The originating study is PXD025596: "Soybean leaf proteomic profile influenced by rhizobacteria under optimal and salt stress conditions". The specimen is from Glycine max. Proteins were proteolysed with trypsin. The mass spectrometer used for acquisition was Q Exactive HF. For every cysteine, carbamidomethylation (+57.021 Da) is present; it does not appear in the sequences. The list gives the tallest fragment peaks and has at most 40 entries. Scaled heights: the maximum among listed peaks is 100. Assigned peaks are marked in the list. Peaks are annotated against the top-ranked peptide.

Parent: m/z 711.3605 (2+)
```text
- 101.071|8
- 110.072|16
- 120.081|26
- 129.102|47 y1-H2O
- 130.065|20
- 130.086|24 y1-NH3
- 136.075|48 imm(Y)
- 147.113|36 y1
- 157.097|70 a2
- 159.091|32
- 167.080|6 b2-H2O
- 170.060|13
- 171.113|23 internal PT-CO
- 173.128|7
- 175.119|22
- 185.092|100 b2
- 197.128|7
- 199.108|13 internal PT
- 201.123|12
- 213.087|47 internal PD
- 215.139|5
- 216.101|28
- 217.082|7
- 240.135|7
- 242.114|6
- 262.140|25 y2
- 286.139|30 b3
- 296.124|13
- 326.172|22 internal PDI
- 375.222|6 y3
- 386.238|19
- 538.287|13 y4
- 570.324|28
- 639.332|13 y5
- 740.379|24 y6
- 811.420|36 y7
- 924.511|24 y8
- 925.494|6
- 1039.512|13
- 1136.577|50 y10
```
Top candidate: SPTPDIATTYLDK
ID confidence: 99%
Other candidates: n/a
Formula: C63H100N14O23 | Calculated mass: 1420.7086 Da | Error: -1.5 ppm | Share of listed intensity explained: 69% | Cleavages seen: 10 of 12 | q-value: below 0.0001 | Observed mass: 1420.706 Da